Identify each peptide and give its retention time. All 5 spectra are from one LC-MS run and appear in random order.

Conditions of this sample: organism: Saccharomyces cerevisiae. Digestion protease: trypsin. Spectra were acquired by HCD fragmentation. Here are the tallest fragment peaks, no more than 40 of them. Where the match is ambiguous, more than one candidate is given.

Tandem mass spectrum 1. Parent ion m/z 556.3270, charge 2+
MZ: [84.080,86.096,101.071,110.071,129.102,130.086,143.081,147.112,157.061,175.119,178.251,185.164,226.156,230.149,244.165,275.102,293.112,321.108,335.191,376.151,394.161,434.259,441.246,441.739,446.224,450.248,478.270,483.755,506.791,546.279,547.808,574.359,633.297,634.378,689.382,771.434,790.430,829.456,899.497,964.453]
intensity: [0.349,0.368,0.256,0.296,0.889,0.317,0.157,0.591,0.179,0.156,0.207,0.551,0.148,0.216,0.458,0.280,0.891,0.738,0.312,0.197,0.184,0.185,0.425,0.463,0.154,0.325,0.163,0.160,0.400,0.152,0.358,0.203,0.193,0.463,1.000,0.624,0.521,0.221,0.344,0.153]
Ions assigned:
mz,ion
84.08,imm(K-NH3)
86.10,imm(L/I)
101.07,imm(Q)
110.07,imm(H)
129.10,y1-H2O
130.09,y1-NH3
147.11,y1
185.16,a2
230.15,y2-H2O
335.19,y3
434.26,y4
441.25,y8-H2O(2+)
441.74,y8-NH3(2+)
450.25,y8(2+)
506.79,y9(2+)
547.81,precursor-NH3(2+)
634.38,y6
771.43,y7
899.50,y8
Sequences that fit:
1) VLQHSIVSTK (prob. 0.99)
RT: 50.3 min

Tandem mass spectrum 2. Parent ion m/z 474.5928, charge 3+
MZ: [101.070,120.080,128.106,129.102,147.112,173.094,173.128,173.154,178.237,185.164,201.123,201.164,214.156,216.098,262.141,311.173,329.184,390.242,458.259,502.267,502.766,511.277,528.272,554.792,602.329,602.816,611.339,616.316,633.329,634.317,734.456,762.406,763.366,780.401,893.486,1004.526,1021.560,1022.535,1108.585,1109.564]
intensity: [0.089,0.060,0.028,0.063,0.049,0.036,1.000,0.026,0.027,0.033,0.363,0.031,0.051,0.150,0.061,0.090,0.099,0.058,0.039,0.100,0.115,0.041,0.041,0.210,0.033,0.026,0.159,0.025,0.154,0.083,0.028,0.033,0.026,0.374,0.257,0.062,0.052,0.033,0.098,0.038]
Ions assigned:
mz,ion
120.08,imm(F)
147.11,y1
173.13,a2
201.12,b2
262.14,y2
329.18,internal-LSQ
390.24,y3
502.27,y8-H2O(2+)
502.77,y8-NH3(2+)
511.28,y8(2+)
554.79,y9(2+)
602.33,y10-H2O(2+)
602.82,y10-NH3(2+)
611.34,y10(2+)
633.33,y5
763.37,y6-NH3
780.40,y6
893.49,y7
1004.53,y8-NH3
1021.56,y8
1108.59,y9
Sequences that fit:
1) TVLSQIFNEKDK (prob. 0.99)
RT: 86.5 min

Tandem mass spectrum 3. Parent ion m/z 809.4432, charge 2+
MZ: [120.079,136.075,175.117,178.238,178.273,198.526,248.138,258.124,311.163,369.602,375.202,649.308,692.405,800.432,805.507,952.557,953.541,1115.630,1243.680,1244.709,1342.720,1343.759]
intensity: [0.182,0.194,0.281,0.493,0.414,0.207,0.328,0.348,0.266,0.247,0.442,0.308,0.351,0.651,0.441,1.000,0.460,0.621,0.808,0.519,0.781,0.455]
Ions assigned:
mz,ion
120.08,imm(F)
136.08,imm(Y)
175.12,y1
248.14,a2
258.12,b2-H2O
375.20,b3
649.31,b5-NH3
692.41,y5
800.43,precursor-H2O(2+)
805.51,y6
952.56,y7
1115.63,y8
1243.68,y9
Sequences that fit:
1) QFVQYFLYQILR (prob. 0.99)
RT: 111.4 min

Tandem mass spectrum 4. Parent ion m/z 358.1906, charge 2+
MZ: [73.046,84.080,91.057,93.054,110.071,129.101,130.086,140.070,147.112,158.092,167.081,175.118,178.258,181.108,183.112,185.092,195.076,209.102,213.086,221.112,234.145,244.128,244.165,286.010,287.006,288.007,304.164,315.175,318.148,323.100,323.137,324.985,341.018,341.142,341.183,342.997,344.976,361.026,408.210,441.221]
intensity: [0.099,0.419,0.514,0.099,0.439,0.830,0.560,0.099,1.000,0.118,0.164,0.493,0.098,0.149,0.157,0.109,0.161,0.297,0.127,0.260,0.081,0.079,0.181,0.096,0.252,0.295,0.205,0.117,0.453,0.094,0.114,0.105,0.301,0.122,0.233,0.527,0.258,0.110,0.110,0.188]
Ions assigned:
mz,ion
84.08,imm(K-NH3)
110.07,imm(H)
129.10,y1-H2O
130.09,y1-NH3
147.11,y1
181.11,a2
209.10,b2
234.15,y2
408.21,y4
Sequences that fit:
1) HAVSSSK (prob. 0.95)
RT: 19.6 min

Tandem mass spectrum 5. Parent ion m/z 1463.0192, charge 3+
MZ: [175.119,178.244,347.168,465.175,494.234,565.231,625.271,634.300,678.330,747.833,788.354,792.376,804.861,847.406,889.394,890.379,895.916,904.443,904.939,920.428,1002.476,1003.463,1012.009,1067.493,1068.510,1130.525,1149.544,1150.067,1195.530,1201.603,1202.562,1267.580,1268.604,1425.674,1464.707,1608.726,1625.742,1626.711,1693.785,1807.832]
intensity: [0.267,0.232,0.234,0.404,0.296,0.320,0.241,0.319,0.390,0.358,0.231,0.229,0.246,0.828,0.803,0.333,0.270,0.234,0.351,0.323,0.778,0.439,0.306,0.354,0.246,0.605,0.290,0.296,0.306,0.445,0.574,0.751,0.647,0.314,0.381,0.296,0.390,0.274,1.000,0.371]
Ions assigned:
mz,ion
175.12,y1
347.17,y3
465.18,internal-YWD
494.23,y4
565.23,b5
625.27,y5
634.30,y10(2+)
678.33,b6
747.83,b13-H2O(2+)
788.35,y6
792.38,b7
804.86,b14-NH3(2+)
847.41,y14(2+)
889.39,y7
895.92,y15-NH3(2+)
904.44,y15(2+)
904.94,y15(2+) M+1
920.43,b8
1002.48,y8
1067.49,b9
1130.53,y9
1149.54,y19(2+)
1195.53,b10
1267.58,y10
1608.73,b14-NH3
1625.74,b14
1693.79,y14
1807.83,y15
Sequences that fit:
1) DPQSHLNQFQDTTIYWDYLTLNPESIHQITYMFGDR (prob. 0.99)
RT: 109.3 min